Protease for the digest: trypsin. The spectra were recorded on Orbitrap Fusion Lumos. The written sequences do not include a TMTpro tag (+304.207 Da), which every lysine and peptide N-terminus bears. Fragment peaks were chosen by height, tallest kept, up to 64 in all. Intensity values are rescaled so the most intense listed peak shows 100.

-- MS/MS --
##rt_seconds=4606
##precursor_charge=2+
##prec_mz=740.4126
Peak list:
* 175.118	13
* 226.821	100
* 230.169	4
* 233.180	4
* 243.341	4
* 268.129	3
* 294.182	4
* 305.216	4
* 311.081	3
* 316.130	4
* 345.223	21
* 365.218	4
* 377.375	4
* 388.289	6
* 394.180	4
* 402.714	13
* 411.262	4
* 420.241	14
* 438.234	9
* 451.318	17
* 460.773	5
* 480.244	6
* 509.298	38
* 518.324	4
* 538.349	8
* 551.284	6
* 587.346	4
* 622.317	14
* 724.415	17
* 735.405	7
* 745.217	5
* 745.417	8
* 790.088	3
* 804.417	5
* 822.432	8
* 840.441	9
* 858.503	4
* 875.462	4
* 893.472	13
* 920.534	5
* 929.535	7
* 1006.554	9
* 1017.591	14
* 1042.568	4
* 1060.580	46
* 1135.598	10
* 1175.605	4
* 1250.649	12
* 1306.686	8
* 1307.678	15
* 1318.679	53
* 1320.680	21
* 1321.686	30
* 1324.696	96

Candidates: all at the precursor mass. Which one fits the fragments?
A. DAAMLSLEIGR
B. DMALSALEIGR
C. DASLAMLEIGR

B, namely DMALSALEIGR.

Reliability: high
Peak annotations: 1060.580 (y10); 345.223 (y3); 622.317 (b3); 420.241 (b1); 893.472 (b6); 175.118 (y1); 1135.598 (b8); 1006.554 (b7); 822.432 (b5); 745.417 (y7); 735.405 (b4); 929.535 (y9); 551.284 (b2); 804.417 (b5-H2O); 305.216 (whole tag); 587.346 (y5); 858.503 (y8); 1042.568 (y10-H2O); 294.182 (y5(2+)); 875.462 (b6-H2O)